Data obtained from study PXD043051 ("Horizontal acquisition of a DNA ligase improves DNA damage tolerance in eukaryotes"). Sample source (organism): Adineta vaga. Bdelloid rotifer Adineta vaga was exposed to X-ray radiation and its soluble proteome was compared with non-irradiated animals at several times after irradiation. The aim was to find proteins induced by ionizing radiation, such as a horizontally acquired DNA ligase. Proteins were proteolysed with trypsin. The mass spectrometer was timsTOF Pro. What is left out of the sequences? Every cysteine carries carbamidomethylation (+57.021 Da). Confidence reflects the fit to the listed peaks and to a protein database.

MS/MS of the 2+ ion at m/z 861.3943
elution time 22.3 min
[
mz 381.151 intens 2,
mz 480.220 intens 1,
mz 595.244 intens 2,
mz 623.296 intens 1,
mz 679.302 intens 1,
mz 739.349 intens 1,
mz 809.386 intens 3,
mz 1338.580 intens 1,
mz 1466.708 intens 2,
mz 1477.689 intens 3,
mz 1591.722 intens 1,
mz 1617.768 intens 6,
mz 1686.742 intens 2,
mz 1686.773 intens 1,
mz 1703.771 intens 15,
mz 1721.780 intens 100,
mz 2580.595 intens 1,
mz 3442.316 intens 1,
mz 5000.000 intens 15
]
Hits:
* ENHVDKDVYQEMSK (highly likely, 90%)
Modifications: none | Mass error: +0.8 ppm | Explained intensity: 66% | Backbone bonds with an ion: 4 of 13 | Order not fixed by the main ion series: E1-H3, K6-E11, M12-K14
Interpreted peaks: precursor 1721.780, b_3 381.151, b_5 595.244, b_4 480.220, b_11^2 679.302